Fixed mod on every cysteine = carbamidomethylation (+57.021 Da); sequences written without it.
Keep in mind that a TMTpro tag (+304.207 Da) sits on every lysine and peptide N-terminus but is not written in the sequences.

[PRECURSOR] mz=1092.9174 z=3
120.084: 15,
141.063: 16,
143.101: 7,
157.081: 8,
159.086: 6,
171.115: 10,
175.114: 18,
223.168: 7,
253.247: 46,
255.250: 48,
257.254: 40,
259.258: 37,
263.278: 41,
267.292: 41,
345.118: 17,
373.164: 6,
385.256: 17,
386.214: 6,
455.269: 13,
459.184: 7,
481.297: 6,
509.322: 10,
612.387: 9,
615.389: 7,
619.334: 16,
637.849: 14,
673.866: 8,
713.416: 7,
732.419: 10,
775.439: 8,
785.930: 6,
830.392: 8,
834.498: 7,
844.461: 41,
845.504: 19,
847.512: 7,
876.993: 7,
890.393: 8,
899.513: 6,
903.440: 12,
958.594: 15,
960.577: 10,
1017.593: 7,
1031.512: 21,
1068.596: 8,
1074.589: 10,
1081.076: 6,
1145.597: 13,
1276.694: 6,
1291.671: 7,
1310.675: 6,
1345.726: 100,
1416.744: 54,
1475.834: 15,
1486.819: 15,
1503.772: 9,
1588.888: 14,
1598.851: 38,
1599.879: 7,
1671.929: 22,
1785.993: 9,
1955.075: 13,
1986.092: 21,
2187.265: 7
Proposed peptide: GEQILLSDNAASLAVQAFLQMCNLPIR 0.90
Chemical formula: C137[13C]7H239N37[15N]2O43S2 | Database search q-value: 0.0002 | Observed mass: 3275.730 Da
What each peak is: 385.256 (y3+), 612.387 (y5+), 903.440 (y7+), 1031.512 (y8+), 1291.671 (y10+), 619.334 (b3+), 732.419 (b4+), 845.504 (b5+), 958.594 (b6+), 1345.726 (b10+), 1416.744 (b11+), 1503.772 (b12+), 1986.092 (b17+), 1598.851 (b13-H2O+), 1599.879 (b13-NH3+)

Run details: The sample material stems from Cricetulus griseus. Experimental condition: run type: fraction series; strain: CHO-K1 GS; material: cells; extract: tryptic peptides, high pH reversed-phase fraction; fraction: fraction 4. Digestion was done with trypsin. Data acquired on timsTOF Pro.